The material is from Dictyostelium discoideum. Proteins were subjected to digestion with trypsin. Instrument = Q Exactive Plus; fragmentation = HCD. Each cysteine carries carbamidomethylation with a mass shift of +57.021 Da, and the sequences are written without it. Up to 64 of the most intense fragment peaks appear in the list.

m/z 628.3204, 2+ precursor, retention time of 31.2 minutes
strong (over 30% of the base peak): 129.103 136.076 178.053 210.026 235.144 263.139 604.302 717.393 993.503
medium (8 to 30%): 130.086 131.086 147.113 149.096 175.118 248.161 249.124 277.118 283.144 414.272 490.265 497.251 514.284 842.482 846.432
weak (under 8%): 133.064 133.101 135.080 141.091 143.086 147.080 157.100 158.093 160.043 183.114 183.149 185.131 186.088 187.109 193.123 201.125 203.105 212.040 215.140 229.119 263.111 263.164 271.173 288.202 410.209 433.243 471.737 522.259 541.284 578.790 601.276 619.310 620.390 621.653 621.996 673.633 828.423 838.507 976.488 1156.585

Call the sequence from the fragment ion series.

Precursor (2+) at m/z 628.3204: neutral mass 1254.626 Da.

Take water plus a proton (19.018) as the start and read the y series from the C-terminus:
y1 147.113: +128.095 = K
y2 248.161: +101.048 = T
y4 433.243: +185.082 = possibly A + N, or G + Q (order not shown)
y5 490.265: +57.022 = G
y6 604.302: +114.037 = N
y7 717.393: +113.091 = L/I
y8 846.432: +129.039 = E
y9 993.503: +147.071 = F
Delta (MH+ - last y): 262.13 = possibly V + Y (order not shown)

b series, read from the N-terminus, beginning at a proton (1.007):
b2 263.139: +262.132 = possibly V + Y (order not shown)
b3 410.209: +147.070 = F

Partial sequence: [262.132 Da]FELNG[185.082 Da]TK. Any L could be I.

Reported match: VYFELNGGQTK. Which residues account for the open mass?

- VY: calculated 262.132, observed 262.132
- GQ: calculated 185.080, observed 185.082
Peptide mass: 1254.624 Da (calculated).

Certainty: 99%
Annotated peaks: 147.11 is y1, 248.16 is y2, 433.24 is y4, 490.27 is y5, 604.30 is y6, 717.39 is y7, 846.43 is y8, 993.50 is y9, 497.25 is y9++, 578.79 is y10++, 263.14 is b2, 410.21 is b3, 129.10 is y1-H2O, 130.09 is y1-NH3, 828.42 is y8-H2O, 976.49 is y9-NH3, 235.14 is a2, 619.31 is p-H2O++, 158.09 is internal-GQ-CO, 186.09 is internal-GQ, 249.12 is internal-FE-CO, 277.12 is internal-FE, 136.08 is Imm-Y